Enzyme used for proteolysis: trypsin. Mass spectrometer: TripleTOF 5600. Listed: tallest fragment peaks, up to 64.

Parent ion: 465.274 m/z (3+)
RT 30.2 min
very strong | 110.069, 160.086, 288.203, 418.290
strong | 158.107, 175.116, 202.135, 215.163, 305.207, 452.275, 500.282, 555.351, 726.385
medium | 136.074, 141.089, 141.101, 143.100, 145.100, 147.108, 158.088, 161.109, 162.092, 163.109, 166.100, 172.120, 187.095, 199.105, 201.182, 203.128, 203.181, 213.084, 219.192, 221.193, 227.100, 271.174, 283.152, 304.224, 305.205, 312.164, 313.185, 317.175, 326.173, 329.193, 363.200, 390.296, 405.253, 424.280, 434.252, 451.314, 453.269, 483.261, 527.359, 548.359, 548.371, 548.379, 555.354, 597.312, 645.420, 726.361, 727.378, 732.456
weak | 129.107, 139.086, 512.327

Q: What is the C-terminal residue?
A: Arginine, symbol R.

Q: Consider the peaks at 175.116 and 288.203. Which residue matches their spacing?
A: gap=113.087; residue=leucine or isoleucine (L/I); residue mass=113.084

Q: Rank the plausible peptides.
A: [iTRAQ8plex]-IHIPEPDLR
Confidence: 99%

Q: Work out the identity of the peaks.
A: 418.290 (b1+), 288.203 (y2+), 110.069 (imm(H)), 726.385 (y6+), 175.116 (y1+), 500.282 (y4+), 527.359 (a2+), 555.354 (b2+), 483.261 (y4-NH3+), 271.174 (y2-NH3+), 390.296 (a1+), 326.173 (int(PDL))

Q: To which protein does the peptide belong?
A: Forkhead box protein K1 (Foxk1, P42128), residues 213 to 221.